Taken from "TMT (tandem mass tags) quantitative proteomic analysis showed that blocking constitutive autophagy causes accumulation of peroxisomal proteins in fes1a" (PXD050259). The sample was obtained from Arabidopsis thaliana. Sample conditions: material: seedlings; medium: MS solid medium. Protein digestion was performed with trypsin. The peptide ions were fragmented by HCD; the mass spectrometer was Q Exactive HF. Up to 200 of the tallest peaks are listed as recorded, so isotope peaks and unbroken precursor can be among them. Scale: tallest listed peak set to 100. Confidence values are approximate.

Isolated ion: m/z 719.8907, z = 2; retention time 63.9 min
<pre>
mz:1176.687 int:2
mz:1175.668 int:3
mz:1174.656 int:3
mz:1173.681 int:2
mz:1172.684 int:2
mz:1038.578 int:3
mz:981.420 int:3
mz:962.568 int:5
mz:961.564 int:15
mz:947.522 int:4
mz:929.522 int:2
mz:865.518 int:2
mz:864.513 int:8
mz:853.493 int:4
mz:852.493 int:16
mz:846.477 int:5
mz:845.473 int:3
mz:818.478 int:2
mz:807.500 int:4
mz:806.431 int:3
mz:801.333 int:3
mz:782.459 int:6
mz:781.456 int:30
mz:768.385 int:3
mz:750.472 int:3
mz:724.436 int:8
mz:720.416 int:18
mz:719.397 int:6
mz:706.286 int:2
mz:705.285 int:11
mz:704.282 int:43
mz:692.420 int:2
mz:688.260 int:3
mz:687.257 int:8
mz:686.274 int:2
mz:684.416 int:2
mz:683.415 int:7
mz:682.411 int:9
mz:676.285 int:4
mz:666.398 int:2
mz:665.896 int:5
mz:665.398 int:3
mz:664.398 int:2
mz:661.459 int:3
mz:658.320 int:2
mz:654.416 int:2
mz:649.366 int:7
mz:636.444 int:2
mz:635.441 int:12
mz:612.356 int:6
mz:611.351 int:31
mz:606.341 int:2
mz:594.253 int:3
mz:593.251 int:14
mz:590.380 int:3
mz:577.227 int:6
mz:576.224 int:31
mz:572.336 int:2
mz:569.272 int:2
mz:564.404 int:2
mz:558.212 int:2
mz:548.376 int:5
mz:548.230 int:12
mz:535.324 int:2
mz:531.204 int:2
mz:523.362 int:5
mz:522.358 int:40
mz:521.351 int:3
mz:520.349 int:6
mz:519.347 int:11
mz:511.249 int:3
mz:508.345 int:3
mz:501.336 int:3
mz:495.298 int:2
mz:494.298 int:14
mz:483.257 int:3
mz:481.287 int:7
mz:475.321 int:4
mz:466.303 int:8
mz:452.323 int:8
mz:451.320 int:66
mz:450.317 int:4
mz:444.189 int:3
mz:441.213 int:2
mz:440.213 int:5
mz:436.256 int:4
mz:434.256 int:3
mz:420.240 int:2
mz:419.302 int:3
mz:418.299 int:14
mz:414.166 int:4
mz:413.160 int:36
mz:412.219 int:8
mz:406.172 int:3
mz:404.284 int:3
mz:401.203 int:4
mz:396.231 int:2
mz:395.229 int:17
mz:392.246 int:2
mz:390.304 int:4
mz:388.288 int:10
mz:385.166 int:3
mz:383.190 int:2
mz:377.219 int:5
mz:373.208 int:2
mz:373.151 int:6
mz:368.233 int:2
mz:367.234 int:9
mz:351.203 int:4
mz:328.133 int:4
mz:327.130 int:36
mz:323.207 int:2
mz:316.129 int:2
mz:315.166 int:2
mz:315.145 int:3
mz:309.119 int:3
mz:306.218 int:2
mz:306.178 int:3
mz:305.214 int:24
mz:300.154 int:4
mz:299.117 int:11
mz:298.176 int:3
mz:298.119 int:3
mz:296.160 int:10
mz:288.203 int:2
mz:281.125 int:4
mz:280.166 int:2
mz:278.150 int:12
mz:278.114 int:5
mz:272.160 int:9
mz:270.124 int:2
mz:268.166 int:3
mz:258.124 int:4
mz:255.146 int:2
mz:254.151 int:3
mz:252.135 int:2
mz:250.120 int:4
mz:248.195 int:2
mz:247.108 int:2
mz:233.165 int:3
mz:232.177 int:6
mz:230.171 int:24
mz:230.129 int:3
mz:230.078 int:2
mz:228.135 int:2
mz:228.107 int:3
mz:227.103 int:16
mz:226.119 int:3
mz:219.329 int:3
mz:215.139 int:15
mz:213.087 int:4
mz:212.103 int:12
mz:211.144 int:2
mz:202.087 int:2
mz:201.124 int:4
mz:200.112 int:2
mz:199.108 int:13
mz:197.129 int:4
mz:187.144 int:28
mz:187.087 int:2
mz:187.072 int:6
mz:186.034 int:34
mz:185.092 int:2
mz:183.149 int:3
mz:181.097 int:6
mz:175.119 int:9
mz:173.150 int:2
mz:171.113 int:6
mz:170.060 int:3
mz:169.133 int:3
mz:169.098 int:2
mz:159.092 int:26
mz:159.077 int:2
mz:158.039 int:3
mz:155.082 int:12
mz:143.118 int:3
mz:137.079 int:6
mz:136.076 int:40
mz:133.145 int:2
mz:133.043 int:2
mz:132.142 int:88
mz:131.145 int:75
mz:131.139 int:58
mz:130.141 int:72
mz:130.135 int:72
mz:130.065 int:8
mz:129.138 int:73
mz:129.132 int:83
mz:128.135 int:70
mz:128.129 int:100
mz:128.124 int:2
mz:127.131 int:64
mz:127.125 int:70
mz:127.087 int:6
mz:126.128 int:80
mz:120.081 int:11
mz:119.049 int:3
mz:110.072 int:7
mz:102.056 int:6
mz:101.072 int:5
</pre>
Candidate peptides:
#1 TLGEWAGLC(cam)K(tmtpro) (99%)
Elemental formula: C58[13C]7H104N14[15N]2O18S
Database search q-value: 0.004
Residues the ladder does not order: T1-L2
Interpreted peaks:
imm(E)	102.06
reporter ion	126.13
reporter ion	127.13
reporter ion	127.13
reporter ion	128.12
reporter ion	128.13
reporter ion	128.14
reporter ion	129.13
reporter ion	129.14
reporter ion	130.14
reporter ion	130.14
reporter ion	131.14
reporter ion	131.15
reporter ion	132.14
imm(C(cam))	133.04
reporter ion	133.15
imm(W)	159.09
a2	187.14
b2-H2O	197.13
b2	215.14
b3-H2O	254.15
b3	272.16
int(LGE)	300.15
whole tag	305.21
whole tag isotope	306.22
int(WAG)	315.15
int(GEW)	373.15
a4	373.21
b4-H2O	383.19
b4	401.20
int(GEWA)	444.19
y1	451.32
y1 isotope	452.32
b5-H2O	569.27
y2	611.35
y2 isotope	612.36
b6	658.32
y3	724.44
y4	781.46
y4 isotope	782.46
y5	852.49
y5 isotope	853.49
y6	1038.58